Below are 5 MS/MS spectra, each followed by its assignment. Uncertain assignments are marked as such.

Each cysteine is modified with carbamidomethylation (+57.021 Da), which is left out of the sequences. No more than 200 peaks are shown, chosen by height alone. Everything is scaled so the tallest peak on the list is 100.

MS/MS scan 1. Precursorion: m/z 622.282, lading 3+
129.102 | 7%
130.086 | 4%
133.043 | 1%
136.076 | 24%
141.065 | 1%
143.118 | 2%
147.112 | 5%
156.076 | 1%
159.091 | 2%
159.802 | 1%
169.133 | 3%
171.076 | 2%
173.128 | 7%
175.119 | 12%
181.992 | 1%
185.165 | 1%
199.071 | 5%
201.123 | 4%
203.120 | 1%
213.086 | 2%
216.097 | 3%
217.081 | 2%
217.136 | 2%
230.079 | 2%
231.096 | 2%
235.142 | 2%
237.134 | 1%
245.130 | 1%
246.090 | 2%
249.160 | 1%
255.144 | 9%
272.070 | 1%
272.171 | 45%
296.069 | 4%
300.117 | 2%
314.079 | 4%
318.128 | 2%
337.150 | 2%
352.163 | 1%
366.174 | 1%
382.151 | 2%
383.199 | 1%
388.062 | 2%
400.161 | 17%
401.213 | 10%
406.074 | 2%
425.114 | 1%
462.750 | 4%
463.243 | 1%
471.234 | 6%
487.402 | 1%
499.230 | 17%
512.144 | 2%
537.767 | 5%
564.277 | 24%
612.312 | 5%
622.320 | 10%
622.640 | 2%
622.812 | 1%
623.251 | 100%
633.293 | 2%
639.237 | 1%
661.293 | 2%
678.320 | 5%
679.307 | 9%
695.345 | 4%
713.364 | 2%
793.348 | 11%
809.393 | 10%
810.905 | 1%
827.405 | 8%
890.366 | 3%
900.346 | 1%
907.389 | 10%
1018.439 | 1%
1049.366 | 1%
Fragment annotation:
y1	175.12
y2	272.17
y3	401.21
y4	564.28
y5	679.31
y6	793.35
y7	907.39
b3	400.16
b4	499.23
b5	612.31
b6	713.36
b7	827.41
y2-NH3	255.14
y3-H2O	383.20
y5-H2O	661.29
y7-NH3	890.37
b3-H2O	382.15
b6-H2O	695.35
b7-H2O	809.39
a4	471.23
internal TN	216.10
internal NN[+0.9840]	230.08
internal HV	237.13
internal NM	246.09
internal DHV	352.16
Imm-Y	136.08
Suggested sequence: FDHVITNMNNN[+0.9840]YEPR
How sure: 55%
Also possible: FDHVITNMNN[+0.9840]NYEPR (prob. 45%)
Too few site-determining ions to place the modification firmly.
Protein: Complement C1q subcomponent subunit B (C1QB, P02746)
Position in protein: 142-156

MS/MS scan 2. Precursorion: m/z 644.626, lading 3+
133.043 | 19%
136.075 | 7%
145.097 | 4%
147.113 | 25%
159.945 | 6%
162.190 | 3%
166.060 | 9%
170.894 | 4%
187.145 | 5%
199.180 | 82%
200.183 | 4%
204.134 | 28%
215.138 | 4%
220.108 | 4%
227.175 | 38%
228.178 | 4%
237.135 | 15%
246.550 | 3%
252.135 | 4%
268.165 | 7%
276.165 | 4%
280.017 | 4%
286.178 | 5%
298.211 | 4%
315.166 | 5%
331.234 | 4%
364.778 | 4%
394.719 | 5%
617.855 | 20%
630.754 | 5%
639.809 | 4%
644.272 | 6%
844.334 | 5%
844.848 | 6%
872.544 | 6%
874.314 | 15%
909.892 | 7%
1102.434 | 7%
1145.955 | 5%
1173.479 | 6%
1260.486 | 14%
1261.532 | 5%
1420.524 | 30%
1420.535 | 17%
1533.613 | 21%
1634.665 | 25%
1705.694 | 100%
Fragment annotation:
y1	147.11
y2	204.13
y7	874.31
y9	1102.43
y11	1260.49
y11^2+	630.75
y12	1420.52
y13	1533.61
y14	1634.67
y15	1705.69
y16^2+	909.89
b2	227.18
b3	298.21
y15-H2O^2+	844.33
y15-NH3^2+	844.85
a2	199.18
internal TL-CO	187.15
internal TL	215.14
internal LAT-H2O	268.17
internal LAT	286.18
Imm-C(cam)	133.04
a2 iso1	200.18
b2 iso1	228.18
Suggested sequence: LLATLCSAEVCQCAEGK with a sodium ion in place of a proton (+21.982 Da); the site is not settled
How sure: 90%

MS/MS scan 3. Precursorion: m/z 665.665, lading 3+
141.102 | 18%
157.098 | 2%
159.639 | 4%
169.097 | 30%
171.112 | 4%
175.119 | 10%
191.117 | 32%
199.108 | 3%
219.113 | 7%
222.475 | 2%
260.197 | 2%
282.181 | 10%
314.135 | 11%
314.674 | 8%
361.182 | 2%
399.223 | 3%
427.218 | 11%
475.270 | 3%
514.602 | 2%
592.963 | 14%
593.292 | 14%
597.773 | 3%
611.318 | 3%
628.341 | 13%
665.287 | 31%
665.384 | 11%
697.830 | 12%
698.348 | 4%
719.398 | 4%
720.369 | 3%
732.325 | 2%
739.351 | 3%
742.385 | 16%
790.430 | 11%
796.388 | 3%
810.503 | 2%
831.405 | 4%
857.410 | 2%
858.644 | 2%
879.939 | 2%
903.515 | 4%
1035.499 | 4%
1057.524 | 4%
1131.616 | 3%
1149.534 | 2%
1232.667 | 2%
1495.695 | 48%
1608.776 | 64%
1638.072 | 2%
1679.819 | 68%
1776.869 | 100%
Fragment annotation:
y1	175.12
y3	361.18
y6	628.34
y6^2+	314.67
y7	742.39
y8	857.41
y10	1057.52
y11^2+	597.77
y13^2+	697.83
y14	1495.70
y15	1608.78
y16	1679.82
y17	1776.87
y17^3+	592.96
b2	219.11
y6-NH3	611.32
y14-H2O^2+	739.35
y15-NH3^2+	796.39
y16-H2O^2+	831.41
y17-H2O^2+	879.94
a2	191.12
internal PA-CO	141.10
internal PA	169.10
internal GL	171.11
internal PAL	282.18
y17^3+ iso1	593.29
Suggested sequence: AFPALTSLDLSDNPGLGER plus a sodium ion in place of a proton (+21.982 Da), site not determined
How sure: 90%
Protein: Monocyte differentiation antigen CD14 (CD14, P08571)
Position in protein: 192-210

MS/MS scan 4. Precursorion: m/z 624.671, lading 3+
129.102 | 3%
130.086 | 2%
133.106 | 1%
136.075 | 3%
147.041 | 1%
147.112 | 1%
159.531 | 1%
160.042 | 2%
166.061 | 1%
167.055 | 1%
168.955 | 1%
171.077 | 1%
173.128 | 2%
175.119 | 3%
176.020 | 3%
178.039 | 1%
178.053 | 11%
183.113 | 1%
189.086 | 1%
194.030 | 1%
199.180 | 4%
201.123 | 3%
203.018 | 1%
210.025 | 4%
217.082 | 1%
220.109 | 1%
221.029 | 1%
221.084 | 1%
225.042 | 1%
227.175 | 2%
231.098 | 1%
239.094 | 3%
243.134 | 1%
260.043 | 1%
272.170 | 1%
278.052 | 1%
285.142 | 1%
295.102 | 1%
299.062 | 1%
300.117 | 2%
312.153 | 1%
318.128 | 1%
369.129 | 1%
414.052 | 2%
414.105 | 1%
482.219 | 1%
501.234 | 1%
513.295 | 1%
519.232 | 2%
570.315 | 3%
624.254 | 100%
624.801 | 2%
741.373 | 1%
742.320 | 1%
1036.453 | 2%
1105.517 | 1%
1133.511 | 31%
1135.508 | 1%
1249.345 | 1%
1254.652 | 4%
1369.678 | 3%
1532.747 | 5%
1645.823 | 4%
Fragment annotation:
y1	175.12
y9^2+	513.30
y10^2+	570.32
y11	1254.65
y12	1369.68
y13	1532.75
y14	1645.82
b2	227.18
a2	199.18
Imm-Y	136.08
Suggested sequence: LLIYDN[+0.9840]NKRPSGIPDR
How sure: 85%
Cleavages seen: 7 of 15
Protein: Immunoglobulin lambda variable 1-51 (IGLV1-51, P01701)
Position in protein: 66-81

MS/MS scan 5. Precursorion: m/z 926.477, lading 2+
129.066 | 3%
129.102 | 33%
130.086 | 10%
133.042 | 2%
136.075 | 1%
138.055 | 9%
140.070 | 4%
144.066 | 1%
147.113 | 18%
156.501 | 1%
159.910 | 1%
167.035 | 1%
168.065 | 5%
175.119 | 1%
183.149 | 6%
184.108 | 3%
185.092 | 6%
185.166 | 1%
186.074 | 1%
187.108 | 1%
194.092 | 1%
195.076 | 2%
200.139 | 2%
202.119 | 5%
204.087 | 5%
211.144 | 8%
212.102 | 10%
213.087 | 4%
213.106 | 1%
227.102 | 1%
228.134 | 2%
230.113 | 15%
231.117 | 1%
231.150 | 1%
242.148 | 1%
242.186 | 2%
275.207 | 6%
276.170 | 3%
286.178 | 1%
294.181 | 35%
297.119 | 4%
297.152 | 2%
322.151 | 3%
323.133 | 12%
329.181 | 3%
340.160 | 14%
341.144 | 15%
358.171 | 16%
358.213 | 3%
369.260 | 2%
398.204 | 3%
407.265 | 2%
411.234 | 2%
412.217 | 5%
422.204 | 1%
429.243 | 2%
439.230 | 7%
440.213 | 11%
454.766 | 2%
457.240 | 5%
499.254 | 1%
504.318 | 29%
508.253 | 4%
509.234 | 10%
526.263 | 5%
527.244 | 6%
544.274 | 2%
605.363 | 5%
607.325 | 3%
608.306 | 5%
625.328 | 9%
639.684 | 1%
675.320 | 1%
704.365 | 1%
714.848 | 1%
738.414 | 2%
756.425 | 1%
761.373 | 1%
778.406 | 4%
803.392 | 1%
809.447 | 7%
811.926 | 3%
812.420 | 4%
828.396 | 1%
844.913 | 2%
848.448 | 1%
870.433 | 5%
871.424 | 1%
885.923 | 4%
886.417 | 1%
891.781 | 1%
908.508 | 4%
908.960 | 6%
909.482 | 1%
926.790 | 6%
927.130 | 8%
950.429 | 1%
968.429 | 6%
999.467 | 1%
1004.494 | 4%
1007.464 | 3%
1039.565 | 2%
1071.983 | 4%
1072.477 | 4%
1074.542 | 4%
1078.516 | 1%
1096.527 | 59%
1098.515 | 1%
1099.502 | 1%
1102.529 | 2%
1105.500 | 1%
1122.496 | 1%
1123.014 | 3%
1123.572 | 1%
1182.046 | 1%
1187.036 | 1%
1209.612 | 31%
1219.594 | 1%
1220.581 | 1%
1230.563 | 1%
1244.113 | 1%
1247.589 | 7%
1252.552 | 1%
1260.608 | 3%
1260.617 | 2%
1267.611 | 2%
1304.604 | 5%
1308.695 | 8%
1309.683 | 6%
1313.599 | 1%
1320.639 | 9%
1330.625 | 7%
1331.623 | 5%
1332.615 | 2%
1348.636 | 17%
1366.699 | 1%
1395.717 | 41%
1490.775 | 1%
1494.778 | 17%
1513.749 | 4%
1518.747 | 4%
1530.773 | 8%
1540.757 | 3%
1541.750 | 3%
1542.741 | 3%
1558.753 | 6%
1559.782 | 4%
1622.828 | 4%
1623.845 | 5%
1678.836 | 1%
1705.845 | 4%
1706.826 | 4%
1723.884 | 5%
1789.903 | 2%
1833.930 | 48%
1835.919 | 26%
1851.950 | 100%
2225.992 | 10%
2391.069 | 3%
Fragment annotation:
y1	147.11
y2	294.18
y3	407.27
y4	504.32
y5	605.36
y8	848.45
y9	999.47
y10	1096.53
y11	1209.61
y12	1308.70
y13	1395.72
y14	1494.78
y15	1622.83
y15^2+	811.93
y16	1723.88
b2	230.11
b3	358.17
b4	457.24
b5	544.27
b7	756.43
b9	1004.49
b12	1247.59
b13	1348.64
b15	1558.75
b16	1705.85
y1-H2O	129.10
y1-NH3	130.09
y2-H2O	276.17
y10-H2O	1078.52
b2-H2O	212.10
b2-NH3	213.09
b3-H2O	340.16
b3-NH3	341.14
b4-H2O	439.23
b4-NH3	440.21
b5-H2O	526.26
b5-NH3	527.24
b6-H2O	625.33
b7-H2O	738.41
b12-NH3	1230.56
b13-H2O	1330.63
b15-H2O	1540.76
a2	202.12
a4	429.24
a12	1219.59
a13	1320.64
a15	1530.77
prec	1851.95
internal LP-CO	183.15
internal VS	187.11
internal QV-CO	200.14
internal LP	211.14
internal QV	228.13
internal VSV	286.18
internal TQV	329.18
internal PLF	358.21
b2-H2O iso1	213.11
b2 iso1	231.12
b13-H2O iso1	1331.62
b13-H2O iso2	1332.62
b15-H2O iso1	1541.75
b15-H2O iso2	1542.74
y15 iso1	1623.85
Suggested sequence: QTQVSVLPEGGETPLFK, carrying a sodium ion in place of a proton (+21.982 Da) at an undetermined site
How sure: 90%

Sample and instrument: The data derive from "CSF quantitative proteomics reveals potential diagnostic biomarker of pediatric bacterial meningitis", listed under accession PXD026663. The sample originates from Homo sapiens. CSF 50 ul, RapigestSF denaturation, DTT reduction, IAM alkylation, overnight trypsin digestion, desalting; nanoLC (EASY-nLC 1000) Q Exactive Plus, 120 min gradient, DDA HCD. Protein digestion was performed with trypsin. The peak lists were processed by MaxQuant, which moves fragments of known charge to their 1+ m/z.